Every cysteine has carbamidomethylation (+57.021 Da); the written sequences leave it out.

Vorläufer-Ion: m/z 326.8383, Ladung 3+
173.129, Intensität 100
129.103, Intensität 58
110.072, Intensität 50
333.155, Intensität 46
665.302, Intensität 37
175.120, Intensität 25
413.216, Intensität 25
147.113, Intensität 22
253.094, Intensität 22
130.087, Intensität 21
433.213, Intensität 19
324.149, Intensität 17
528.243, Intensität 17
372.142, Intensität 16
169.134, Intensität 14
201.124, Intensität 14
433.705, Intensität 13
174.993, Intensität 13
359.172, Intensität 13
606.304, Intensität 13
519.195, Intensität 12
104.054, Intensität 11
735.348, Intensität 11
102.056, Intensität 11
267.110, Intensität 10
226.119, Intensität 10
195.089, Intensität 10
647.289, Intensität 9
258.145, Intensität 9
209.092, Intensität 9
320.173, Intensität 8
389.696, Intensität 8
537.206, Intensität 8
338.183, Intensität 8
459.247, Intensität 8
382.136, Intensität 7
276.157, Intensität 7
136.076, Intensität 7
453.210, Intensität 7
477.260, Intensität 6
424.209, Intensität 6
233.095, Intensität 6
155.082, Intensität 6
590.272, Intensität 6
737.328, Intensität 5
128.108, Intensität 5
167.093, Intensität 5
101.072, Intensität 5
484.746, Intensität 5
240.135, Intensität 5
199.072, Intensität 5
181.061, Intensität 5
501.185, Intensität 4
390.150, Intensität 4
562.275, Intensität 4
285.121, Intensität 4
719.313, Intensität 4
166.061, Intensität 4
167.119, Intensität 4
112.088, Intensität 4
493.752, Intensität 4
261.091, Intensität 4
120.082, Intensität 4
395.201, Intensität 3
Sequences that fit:
#1 ISIHDHEK, confident, 99%
Mods: none
Calculated mass: 977.4930 Da
Error: +0.0 ppm
Cleavages seen: 7 of 7
Protein match: Golgi-associated RAB2 interactor protein 3 (GARIN3, Q8TC56)
Location: 130-137
Observed mass: 977.493 Da
Order not fixed by the main ion series: none
Peak identities:
102.056  imm(E)
110.072  imm(H)
129.103  y1-H2O
130.087  y1-NH3
147.113  y1
173.129  a2
201.124  b2
253.094  internal HD
258.145  y2-H2O
267.110  internal HE
276.157  y2
320.173  internal SIH-H2O
324.149  y5-H2O++
333.155  y5++
338.183  internal SIH
382.136  internal DHE
389.696  y6++
390.150  internal HDH
395.201  y3-H2O
413.216  y3
424.209  y7-H2O++
433.213  y7++
453.210  internal SIHD
519.195  internal HDHE
528.243  y4
647.289  y5-H2O
665.302  y5

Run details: Taxon: Homo sapiens. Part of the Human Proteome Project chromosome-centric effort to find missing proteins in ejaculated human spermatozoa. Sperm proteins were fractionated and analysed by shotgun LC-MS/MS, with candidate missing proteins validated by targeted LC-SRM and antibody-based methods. Digested with trypsin. Fragmentation technique: HCD.